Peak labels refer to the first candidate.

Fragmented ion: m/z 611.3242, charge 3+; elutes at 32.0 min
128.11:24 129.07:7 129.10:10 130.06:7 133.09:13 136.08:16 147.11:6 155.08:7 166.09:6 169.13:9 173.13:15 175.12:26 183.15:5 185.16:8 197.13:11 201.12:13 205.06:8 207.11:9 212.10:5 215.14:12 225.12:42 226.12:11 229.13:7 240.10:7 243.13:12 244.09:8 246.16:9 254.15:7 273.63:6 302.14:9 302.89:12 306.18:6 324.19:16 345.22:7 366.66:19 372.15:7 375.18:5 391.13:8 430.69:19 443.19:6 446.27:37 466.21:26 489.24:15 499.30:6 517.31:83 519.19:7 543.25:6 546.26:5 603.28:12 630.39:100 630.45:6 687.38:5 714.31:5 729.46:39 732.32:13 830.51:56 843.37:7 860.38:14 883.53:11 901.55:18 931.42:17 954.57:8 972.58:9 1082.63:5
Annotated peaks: a_1+ 128.11, int. TV-CO 173.13, y_1+ 175.12, int. TV 201.12, int. M[Oxidation]G 205.06, a_2+ 215.14, b_2-H2O+ 225.12, y_2-NH3+ 229.13, b_2+ 243.13, int. GGE 244.09, y_2+ 246.16, b_3-H2O+ 324.19, y_3+ 345.22, int. GGEQ 372.15, int. M[Oxidation]GGE 391.13, y_4+ 446.27, b_4+ 489.24, y_5-H2O+ 499.30, y_5+ 517.31, b_5+ 546.26, b_6+ 603.28, y_6+ 630.39, b_7-H2O+ 714.31, y_7+ 729.46, b_7+ 732.32, y_8+ 830.51, b_8+ 860.38, y_9-H2O+ 883.53, y_9+ 901.55, b_9+ 931.42, y_10-H2O+ 954.57, y_10+ 972.58, y_11-H2O+ 1082.63
Best match: [Acetyl]-ISVM[Oxidation]GGEQAATVLATVAR
P(correct): 0.85
Could also be: none
Modified residues: acetylation on the N-terminus and oxidation on M4
Calculated monoisotopic mass: 1830.9509 Da
Intensity explained: 70%
Backbone bonds with an ion: 15 of 17
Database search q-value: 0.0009
Source protein: Methylcrotonoyl-CoA carboxylase beta chain, mitochondrial (Mccc2, Q3ULD5)
Location: 470-487
Neutral mass: 1830.951 Da
Residues whose order the peaks leave open: I1-S2, V3-M4

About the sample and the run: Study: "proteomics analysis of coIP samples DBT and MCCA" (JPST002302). Organism: Mus musculus. Recorded for this sample: genotype: wild type; treatment: anti-MCCA antibody pull-down. The protein sample was treated with trypsin for digestion. These are HCD spectra acquired on Q Exactive.